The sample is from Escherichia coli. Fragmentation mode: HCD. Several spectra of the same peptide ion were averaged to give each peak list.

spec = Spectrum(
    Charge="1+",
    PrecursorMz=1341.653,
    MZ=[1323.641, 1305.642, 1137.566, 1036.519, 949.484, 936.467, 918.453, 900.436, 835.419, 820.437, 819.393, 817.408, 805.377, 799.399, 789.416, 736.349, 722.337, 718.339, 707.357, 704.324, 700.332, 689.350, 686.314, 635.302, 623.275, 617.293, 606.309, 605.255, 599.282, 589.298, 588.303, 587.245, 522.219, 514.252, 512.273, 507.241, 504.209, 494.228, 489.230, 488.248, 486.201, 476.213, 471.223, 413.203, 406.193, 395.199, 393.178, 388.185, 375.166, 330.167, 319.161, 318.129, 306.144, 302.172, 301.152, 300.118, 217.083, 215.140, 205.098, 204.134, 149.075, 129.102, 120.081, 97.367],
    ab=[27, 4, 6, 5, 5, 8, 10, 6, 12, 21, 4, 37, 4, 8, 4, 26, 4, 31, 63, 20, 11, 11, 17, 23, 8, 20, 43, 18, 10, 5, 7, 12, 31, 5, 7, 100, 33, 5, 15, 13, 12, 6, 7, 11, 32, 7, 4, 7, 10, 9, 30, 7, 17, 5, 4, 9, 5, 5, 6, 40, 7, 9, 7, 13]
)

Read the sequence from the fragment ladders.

Neutral mass 1340.646 Da (precursor m/z 1341.653, 1+).

y series | from C-terminus | start H2O + H+ (19.018):
y2 204.134: +185.116 = a gap, perhaps G + K
y3 319.161: +115.027 = a gap consistent with D
y4 406.193: +87.032 = S
y5 507.241: +101.048 = T
y6 606.309: +99.068 = V
y7 707.357: +101.048 = T
y8 820.437: +113.080 = L/I
y9 949.484: +129.047 = E
y10 1036.519: +87.035 = S
y11 1137.566: +101.047 = T
The gap from the last y ion to the whole peptide (MH+) is 204.09, which corresponds to a gap, perhaps F + G

Reading from the N-terminal end, the b series starts at a proton (1.007):
b2 205.098: +204.091 = a gap, perhaps F + G
b3 306.144: +101.046 = T
b4 393.178: +87.034 = S
b5 522.219: +129.041 = E
b6 635.302: +113.083 = L/I
b7 736.349: +101.047 = T
b8 835.419: +99.070 = V
b9 936.467: +101.048 = T

So far the sequence reads {204.091}TSELTVTS{115.027}{185.116}, with masses in place of the unread parts. Read L as L or I.

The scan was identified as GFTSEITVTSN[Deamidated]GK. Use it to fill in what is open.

204.091: GF, 204.090 by calculation
115.027: N[Deamidated], 115.027 by calculation
185.116: GK, 185.116 by calculation
Peptide mass: 1340.646 Da (calculated).

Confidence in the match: 99%
Assignments:
204.134 y2+
319.161 y3+
406.193 y4+
507.241 y5+
606.309 y6+
707.357 y7+
820.437 y8+
949.484 y9+
1036.519 y10+
1137.566 y11+
205.098 b2+
306.144 b3+
393.178 b4+
522.219 b5+
635.302 b6+
736.349 b7+
835.419 b8+
936.467 b9+
129.102 y1-H2O+
301.152 y3-H2O+
388.185 y4-H2O+
588.303 y6-H2O+
689.350 y7-H2O+
617.293 b6-H2O+
718.339 b7-H2O+
817.408 b8-H2O+
918.453 b9-H2O+
494.228 a5+
1323.641 p-H2O+
215.140 internal IT
217.083 internal SE
300.118 internal TSE-H2O
302.172 internal TVT
318.129 internal TSE
330.167 internal SEI
120.081 immonium F
589.298 y6-H2O+ isotope